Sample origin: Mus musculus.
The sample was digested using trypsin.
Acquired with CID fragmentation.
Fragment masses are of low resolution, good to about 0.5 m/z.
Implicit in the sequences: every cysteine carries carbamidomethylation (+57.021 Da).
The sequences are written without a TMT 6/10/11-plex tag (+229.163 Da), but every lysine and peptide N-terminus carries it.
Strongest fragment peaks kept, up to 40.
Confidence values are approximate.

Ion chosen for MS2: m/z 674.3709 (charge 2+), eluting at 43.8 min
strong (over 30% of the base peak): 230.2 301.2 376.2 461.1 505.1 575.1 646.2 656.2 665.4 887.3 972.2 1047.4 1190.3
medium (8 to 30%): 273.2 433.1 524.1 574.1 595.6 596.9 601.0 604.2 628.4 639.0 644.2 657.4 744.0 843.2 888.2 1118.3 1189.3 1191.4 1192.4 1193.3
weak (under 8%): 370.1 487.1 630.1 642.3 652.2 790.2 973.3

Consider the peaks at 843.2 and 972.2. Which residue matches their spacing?
The spacing of 129.0 matches glutamate (E), whose residue mass is 129.0.

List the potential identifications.
ACPDAVEK
How sure: near certain

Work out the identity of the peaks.
a1+ at 273.2, b1+ at 301.2, y1+ at 376.2, a2+ at 433.1, b2+ at 461.1, y2-H2O+ at 487.1, y2+ at 505.1, y7++ at 524.1, y3+ at 604.2, prec-H2O++ at 665.4, b5+ at 744.0, y5+ at 790.2, b6+ at 843.2, y6+ at 887.3, y6+ 13C at 888.2, b7+ at 972.2, b7+ 13C at 973.3, y7+ at 1047.4

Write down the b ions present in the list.
b1, b2, b5, b6 and b7.

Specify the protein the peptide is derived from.
Thrombospondin type-1 domain-containing protein 7A (Thsd7a, Q69ZU6), residues 1191 to 1198.

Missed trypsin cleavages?
No missed sites.

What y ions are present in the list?
y1, y2, y3, y5, y6 and y7.